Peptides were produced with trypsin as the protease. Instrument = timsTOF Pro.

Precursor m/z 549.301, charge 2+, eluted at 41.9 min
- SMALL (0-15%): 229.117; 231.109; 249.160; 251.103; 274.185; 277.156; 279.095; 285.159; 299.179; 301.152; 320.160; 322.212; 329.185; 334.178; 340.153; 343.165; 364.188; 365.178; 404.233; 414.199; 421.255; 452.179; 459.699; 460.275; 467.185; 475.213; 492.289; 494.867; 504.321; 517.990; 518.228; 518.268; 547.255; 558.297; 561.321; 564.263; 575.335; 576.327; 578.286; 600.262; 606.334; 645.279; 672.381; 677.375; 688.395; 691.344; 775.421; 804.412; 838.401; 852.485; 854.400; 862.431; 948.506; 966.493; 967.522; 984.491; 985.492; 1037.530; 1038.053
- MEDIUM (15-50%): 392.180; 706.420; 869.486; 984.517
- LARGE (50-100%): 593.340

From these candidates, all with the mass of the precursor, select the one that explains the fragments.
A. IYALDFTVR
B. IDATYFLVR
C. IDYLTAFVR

(C)
Series b and y, matched ions: 3 for A, 5 for B and 9 for C.

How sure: very high
Fragment matches: 274.185 = y2 | 421.255 = y3 | 492.289 = y4 | 593.340 = y5 | 706.420 = y6 | 869.486 = y7 | 984.517 = y8 | 229.117 = b2 | 392.180 = b3 | 404.233 = y3-NH3 | 575.335 = y5-H2O | 966.493 = y8-H2O | 364.188 = a3 | 249.160 = int(YL-CO) | 251.103 = int(DY-CO) | 277.156 = int(YL) | 279.095 = int(DY) | 320.160 = int(TAF)